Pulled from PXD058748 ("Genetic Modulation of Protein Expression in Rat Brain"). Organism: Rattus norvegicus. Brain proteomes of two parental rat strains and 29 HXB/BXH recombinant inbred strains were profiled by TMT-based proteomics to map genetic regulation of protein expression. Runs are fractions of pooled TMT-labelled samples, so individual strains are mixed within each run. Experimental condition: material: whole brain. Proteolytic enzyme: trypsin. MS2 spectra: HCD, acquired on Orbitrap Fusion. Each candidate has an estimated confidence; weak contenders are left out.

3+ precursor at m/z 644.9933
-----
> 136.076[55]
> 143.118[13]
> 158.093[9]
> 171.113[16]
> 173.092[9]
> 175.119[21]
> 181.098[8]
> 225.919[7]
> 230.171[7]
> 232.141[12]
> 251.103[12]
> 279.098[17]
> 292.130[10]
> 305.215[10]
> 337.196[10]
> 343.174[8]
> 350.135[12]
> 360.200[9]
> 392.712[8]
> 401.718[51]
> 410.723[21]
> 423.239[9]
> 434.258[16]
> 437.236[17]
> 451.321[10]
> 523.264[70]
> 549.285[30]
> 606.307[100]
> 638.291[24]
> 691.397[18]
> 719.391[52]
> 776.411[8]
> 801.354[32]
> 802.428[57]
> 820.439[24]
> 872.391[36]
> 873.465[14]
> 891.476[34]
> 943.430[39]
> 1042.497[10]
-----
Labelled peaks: 175.12 y1+ +R | 232.14 y2+ +G | 360.20 y3+ +Q | 523.26 y4+ +Y | 638.29 y5+ +D | 801.35 y6+ +Y | 872.39 y7+ +A | 943.43 y8+ +A | 1042.50 y9+ +V | 434.26 b1+ +[+304.2071]-E | 549.29 b2+ +D | 606.31 b3+ +G | 719.39 b4+ +L | 820.44 b5+ +T | 891.48 b6+ +A | 158.09 y1-NH3+ | 343.17 y3-NH3+ | 802.43 b5-H2O+ | 873.47 b6-H2O+ | 691.40 a4+ | 143.12 internal GL-CO | 171.11 internal GL | 173.09 internal TA | 251.10 internal YD-CO | 279.10 internal YD | 292.13 internal YQ | 350.14 internal AYD | 136.08 Imm-Y | 305.22 tag ion
Best candidate: [+304.2071]-EDGLTAVAAYDYQGR - 0.99
Elemental formula: C78[13C]7H130N20[15N]2O29
Mass error: +1.6 ppm
Share of listed intensity explained: 83%
Protein: Plexin-A1 (Plxna1, A0A8I6AGW9)
Protein positions: 530-544
Precursor neutral mass: 1931.958 Da
Stretches of unproven order: none